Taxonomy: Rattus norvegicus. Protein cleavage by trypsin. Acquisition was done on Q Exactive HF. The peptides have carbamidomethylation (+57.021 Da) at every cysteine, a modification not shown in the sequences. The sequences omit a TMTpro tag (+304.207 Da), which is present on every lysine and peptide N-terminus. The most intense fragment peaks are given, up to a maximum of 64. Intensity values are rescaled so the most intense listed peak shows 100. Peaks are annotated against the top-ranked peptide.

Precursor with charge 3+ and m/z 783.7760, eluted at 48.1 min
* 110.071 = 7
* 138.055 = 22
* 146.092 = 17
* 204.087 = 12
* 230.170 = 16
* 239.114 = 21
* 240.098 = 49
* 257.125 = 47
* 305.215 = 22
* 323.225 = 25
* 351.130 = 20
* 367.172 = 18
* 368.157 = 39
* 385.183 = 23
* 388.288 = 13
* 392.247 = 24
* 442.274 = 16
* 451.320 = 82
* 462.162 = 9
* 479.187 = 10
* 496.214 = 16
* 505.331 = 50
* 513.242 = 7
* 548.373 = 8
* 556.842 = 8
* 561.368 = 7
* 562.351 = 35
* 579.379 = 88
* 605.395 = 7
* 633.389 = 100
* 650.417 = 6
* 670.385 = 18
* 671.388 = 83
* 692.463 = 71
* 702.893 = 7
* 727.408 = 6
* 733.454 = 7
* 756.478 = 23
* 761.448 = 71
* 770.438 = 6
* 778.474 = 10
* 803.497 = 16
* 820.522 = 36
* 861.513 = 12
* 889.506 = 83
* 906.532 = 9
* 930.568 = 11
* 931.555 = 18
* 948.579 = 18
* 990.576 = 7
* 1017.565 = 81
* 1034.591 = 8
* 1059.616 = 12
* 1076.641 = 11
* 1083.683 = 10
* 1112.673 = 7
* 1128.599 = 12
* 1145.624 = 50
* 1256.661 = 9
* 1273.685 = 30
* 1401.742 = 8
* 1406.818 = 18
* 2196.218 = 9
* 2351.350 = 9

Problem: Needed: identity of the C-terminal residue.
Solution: K, that is, lysine.

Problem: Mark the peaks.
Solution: 451.320 = y1 +K, 579.379 = y2 +Q, 692.463 = y3 +L, 820.522 = y4 +Q, 948.579 = y5 +Q, 1076.641 = y6 +Q, 392.247 = b1 +S, 505.331 = b2 +L, 633.389 = b3 +Q, 761.448 = b4 +Q, 889.506 = b5 +Q, 1017.565 = b6 +Q, 1145.624 = b7 +Q, 1273.685 = b8 +Q, 1401.742 = b9 +Q, 561.368 = y2-18, 562.351 = y2-17, 803.497 = y4-17, 931.555 = y5-17, 1059.616 = y6-17, 1128.599 = b7-17, 1256.661 = b8-17, 605.395 = a3, 733.454 = a4, 861.513 = a5, 257.125 = int. QQ, 385.183 = int. QQQ, 513.242 = int. QQQQ, 305.215 = intact tag

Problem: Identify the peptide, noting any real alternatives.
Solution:
- SLQQQQQQQQQLQK | 0.99

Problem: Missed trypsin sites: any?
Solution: Zero missed sites.